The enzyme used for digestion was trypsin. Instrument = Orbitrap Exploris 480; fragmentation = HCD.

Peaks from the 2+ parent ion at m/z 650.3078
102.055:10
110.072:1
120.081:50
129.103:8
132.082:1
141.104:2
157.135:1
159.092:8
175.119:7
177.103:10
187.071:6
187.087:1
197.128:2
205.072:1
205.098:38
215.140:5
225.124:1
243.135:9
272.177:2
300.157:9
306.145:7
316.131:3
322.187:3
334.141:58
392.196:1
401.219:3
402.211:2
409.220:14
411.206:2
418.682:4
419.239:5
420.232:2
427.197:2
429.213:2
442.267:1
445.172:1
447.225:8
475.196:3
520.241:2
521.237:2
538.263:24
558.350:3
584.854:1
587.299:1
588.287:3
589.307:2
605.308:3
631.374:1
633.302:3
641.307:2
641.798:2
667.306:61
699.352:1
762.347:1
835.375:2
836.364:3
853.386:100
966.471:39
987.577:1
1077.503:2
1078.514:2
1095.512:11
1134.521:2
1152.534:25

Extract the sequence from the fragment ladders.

The precursor's neutral mass is 1298.601 Da, given m/z 650.3078 and charge 2+.

The y series goes from the C-terminus, and its starting value is water plus a proton (19.018):
y1 175.119: +156.101 = R
y2 322.187: +147.068 = F
y3 409.220: +87.033 = S
y4 538.263: +129.043 = E
y5 667.306: +129.043 = E
y6 853.386: +186.080 = W
y7 966.471: +113.085 = L/I
y8 1095.512: +129.041 = E
y9 1152.534: +57.022 = G
Subtract the last y ion from the whole peptide (MH+): 147.07 = F

For the b series, read from the N-terminus and start from a proton (1.007):
b2 205.098: +204.091 = a gap consistent with F + G
b3 334.141: +129.043 = E
b4 447.225: +113.084 = L/I
b5 633.302: +186.077 = W
b6 762.347: +129.045 = E

Spectrum assigned to FGELWEESFR (calc. 1298.593 Da). The mass differences alone cannot distinguish L from I.

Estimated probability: 99%
Peaks accounted for: 102.055 (immonium E), 120.081 (immonium F), 159.092 (immonium W), 175.119 (y1), 177.103 (a2), 187.071 (int(GE)), 187.087 (b2-H2O), 205.098 (b2), 215.140 (int(EL-CO)), 225.124 (int(EL-H2O)), 243.135 (int(EL)), 300.157 (int(GEL)), 306.145 (a3), 316.131 (b3-H2O), 322.187 (y2), 334.141 (b3), 392.196 (y3-NH3), 409.220 (y3), 418.682 (y6-NH3 2+), 427.197 (y6 2+), 429.213 (b4-H2O), 445.172 (int(WEE)), 447.225 (b4), 521.237 (y4-NH3), 538.263 (y4), 605.308 (a5), 633.302 (b5), 641.307 (precursor-H2O 2+), 641.798 (precursor-NH3 2+), 667.306 (y5), 762.347 (b6), 835.375 (y6-H2O), 836.364 (y6-NH3), 853.386 (y6), 966.471 (y7), 1077.503 (y8-H2O), 1078.514 (y8-H2O isotope), 1095.512 (y8), 1134.521 (y9-H2O), 1152.534 (y9)